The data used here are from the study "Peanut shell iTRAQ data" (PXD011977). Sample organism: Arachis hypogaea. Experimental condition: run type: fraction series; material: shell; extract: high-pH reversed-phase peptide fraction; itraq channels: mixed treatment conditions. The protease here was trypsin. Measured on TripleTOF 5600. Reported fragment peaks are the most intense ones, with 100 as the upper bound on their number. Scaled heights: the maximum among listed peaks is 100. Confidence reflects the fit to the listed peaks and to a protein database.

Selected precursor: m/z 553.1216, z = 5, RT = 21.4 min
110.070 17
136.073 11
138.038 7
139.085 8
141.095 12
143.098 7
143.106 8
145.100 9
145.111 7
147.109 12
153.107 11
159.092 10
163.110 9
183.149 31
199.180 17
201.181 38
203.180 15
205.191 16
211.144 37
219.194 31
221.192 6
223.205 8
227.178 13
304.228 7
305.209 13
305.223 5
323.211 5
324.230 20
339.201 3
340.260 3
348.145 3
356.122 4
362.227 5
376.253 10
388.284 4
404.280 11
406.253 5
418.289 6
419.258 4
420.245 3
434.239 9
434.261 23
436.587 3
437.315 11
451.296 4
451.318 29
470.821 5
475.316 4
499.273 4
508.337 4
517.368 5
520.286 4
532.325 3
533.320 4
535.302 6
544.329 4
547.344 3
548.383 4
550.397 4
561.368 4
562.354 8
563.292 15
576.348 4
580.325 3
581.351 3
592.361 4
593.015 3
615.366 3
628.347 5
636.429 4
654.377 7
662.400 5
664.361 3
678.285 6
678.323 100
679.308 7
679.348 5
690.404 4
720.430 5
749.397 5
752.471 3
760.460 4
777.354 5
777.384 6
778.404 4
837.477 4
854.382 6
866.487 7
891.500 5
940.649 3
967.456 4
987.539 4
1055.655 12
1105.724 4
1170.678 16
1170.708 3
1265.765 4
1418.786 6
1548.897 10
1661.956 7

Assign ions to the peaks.
y1 +K[+304.2054] at 451.32 | y3 +GK[+304.2054] at 940.65 | y3^2 at 470.82 | y4 +D at 1055.66 | y5 +N[+0.9840] at 1170.71 | y6^2 +H at 654.38 | y6^3 at 436.59 | y8 +IQ at 1548.90 | y9 +I at 1661.96 | y10^3 +I at 592.36 | y12^3 +PL at 662.40 | b1 +[+304.2054]-E at 434.26 | b2 +E at 563.29 | b3 +D at 678.32 | b4 +V at 777.38 | b6 +PL at 987.54 | y7-NH3 at 1418.79 | a1 at 406.25 | a2 at 535.30 | a4 at 749.40 | int. PLI at 324.23 | int. LII at 340.26 | int. PLII at 437.32 | int. PLIII at 550.40 | imm H at 110.07

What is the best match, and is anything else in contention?
[+304.2054]-EEDVPLIIIQHN[+0.9840]DGK[+304.2054]K[+304.2054] (prob. 99%)

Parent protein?
Protein disulfide-isomerase (Ahy_A07g033739, A0A445C9Y8), residues 325 to 340.

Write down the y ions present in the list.
y1, y3, y4, y5, y6, y8, y9, y10 and y12.